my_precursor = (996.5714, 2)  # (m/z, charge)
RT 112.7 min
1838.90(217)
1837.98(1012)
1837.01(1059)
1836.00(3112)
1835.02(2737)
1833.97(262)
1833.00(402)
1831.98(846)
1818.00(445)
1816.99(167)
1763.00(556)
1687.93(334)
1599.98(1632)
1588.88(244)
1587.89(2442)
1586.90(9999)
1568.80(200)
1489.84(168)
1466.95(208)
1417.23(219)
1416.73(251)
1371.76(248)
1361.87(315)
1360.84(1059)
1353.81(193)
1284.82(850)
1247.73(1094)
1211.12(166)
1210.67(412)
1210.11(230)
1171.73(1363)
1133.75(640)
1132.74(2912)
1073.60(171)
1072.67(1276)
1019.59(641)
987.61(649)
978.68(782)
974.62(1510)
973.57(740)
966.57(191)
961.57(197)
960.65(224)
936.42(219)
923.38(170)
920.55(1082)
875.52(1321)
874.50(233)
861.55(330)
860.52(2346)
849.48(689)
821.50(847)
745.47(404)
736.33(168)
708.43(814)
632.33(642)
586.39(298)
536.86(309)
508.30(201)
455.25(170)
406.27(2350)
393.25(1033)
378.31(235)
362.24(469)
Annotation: 393.25 is y3, 508.30 is y4, 708.43 is y6, 821.50 is y7, 920.55 is y8, 1019.59 is y9, 1132.74 is y10, 1247.73 is y11, 1360.84 is y12, 1489.84 is y13, 1586.90 is y14, 406.27 is b1, 632.33 is b3, 745.47 is b4, 860.52 is b5, 973.57 is b6, 1072.67 is b7, 1171.73 is b8, 1284.82 is b9, 1371.76 is b10, 1599.98 is b12, 1818.00 is b14, 1353.81 is b10-18, 1466.95 is b11-18, 378.31 is a1, 987.61 is precursor-18(2+), 861.55 is b5 iso1, 1073.60 is b7 iso1, 1133.75 is y10 iso1, 1361.87 is y12 iso1, 1587.89 is y14 iso1
Sequence: (+304.21)-TPELDLVVLSLDAFR
Assignment confidence: 0.99
Modifications: a TMTpro tag on the N-terminus; Monoisotopic mass: 1991.1264 Da; Error: +0.9 ppm; Share of listed intensity explained: 66%; Protein: Polymerase nucleotidyl transferase domain-containing protein (KY5_4163, A0A291QBU9); Protein positions: 65-79; Organism: Streptomyces formicae; Neutral mass: 1991.128 Da; Stretches of unproven order: A13-F14

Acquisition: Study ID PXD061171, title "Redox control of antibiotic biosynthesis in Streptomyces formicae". Species: Streptomyces formicae. The proteins underwent trypsin digestion. Tandem mass spectra were obtained on Orbitrap Eclipse by means of CID fragmentation. Fragment masses are of low resolution, good to about 0.5 m/z.